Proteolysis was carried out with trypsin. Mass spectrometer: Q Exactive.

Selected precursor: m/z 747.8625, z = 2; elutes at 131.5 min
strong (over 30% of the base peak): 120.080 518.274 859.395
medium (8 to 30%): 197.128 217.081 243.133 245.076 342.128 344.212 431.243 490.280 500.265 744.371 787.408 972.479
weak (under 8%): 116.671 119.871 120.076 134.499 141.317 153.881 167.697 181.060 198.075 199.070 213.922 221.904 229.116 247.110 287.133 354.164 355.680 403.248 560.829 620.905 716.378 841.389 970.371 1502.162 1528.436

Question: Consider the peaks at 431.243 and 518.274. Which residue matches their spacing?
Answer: The spacing comes out at 87.031. That corresponds to serine (S), residue mass 87.032.

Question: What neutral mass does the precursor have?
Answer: Neutral mass: 1493.710 Da; formula: (m/z − 1.00728) × 2.

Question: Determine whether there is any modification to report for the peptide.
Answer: Yes, list a TMT 6/10/11-plex tag on the N-terminus.

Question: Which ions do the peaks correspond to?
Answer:
  344.212 b1+ +[TMT6plex]-N
  431.243 b2+ +S
  518.274 b3+ +S
  744.371 b5+ +PE
  859.395 b6+ +D
  972.479 b7+ +L
  243.133 y2-H2O+
  500.265 b3-H2O+
  841.389 b6-H2O+
  403.248 a2+
  490.280 a3+
  716.378 a5+
  217.081 ED-CO internal
  229.116 DL internal
  245.076 ED internal
  342.128 PED internal
  120.080 immonium F

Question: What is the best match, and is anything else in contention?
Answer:
1) [TMT6plex]-NSSPEDLFDEI: 0.99